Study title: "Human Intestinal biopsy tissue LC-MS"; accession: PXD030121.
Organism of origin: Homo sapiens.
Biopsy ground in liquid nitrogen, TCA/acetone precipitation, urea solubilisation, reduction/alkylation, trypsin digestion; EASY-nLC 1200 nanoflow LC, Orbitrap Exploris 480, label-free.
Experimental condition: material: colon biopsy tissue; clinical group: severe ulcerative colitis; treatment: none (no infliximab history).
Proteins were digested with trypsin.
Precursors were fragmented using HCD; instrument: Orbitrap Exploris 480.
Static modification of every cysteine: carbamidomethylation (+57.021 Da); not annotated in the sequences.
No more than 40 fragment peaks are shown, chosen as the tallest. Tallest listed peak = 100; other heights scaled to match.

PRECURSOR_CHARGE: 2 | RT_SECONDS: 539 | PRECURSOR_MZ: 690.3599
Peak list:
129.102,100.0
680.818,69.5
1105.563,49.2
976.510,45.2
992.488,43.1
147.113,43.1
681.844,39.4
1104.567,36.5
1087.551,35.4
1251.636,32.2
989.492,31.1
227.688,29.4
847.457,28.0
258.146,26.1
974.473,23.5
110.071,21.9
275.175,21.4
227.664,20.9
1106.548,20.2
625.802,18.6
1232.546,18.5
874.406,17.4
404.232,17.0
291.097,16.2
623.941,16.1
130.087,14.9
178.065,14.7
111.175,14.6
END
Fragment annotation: 130.087 [y1-NH3], 147.113 [y1], 258.146 [y2-NH3], 275.175 [y2], 404.232 [b3], 681.844 [prec-NH3++], 847.457 [y7], 874.406 [b7-NH3], 974.473 [b8-H2O], 976.510 [y8], 992.488 [b8], 1087.551 [b9-H2O], 1104.567 [y9], 1105.563 [b9], 1251.636 [y10]
Proposed peptide: KFQETEQTIQK [firm, 99%]
PTMs: none | Chemical formula: C60H98N16O21 | Calculated monoisotopic mass: 1378.7092 Da | Mass error: -2.9 ppm | Matched intensity: 55% | Backbone bonds with an ion: 7 of 10 | Species: Homo sapiens | Neutral mass: 1378.705 Da